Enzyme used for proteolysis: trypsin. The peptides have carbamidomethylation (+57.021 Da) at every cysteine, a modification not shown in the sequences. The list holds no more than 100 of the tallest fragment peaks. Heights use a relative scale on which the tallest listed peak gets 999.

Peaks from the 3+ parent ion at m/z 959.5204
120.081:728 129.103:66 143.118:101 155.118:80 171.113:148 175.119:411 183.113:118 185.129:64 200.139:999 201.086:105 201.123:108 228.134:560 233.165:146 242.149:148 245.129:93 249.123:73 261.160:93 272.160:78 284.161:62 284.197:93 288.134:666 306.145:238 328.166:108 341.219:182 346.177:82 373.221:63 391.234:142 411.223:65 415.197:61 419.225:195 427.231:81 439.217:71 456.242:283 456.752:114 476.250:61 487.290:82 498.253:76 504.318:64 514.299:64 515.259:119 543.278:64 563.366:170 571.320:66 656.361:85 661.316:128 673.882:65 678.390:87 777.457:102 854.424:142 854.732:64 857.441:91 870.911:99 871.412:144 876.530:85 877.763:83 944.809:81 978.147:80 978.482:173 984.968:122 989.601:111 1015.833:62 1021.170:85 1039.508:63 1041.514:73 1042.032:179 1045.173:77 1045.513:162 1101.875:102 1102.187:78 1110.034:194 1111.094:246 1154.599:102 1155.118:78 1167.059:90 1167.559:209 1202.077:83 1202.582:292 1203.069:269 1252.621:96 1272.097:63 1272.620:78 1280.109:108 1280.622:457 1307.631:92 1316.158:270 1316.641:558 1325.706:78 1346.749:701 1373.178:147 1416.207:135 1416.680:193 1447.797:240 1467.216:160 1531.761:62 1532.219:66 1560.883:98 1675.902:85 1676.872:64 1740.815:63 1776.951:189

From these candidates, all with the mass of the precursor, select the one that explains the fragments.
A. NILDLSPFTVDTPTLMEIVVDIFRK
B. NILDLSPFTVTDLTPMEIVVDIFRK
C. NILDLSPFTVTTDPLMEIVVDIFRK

The answer is B. The b and y ions that match come to 13 for A, 17 for B and 13 for C.

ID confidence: 0.99
What each peak is: y4 = 563.37; y5 = 678.39; y6 = 777.46; y7 = 876.53; y8 = 989.60; y11 = 1346.75; y11 2+ = 673.88; y12 = 1447.80; y13 = 1560.88; y14 = 1675.90; y15 = 1776.95; y19 2+ = 1111.09; y20 2+ = 1154.60; b2 = 228.13; b3 = 341.22; b4 = 456.24; b6 = 656.36; y1-H2O = 129.10; b4-NH3 = 439.22; a2 = 200.14; int. PFT-H2O = 328.17; int. PFT = 346.18; int. PFTVTD = 661.32; F immonium = 120.08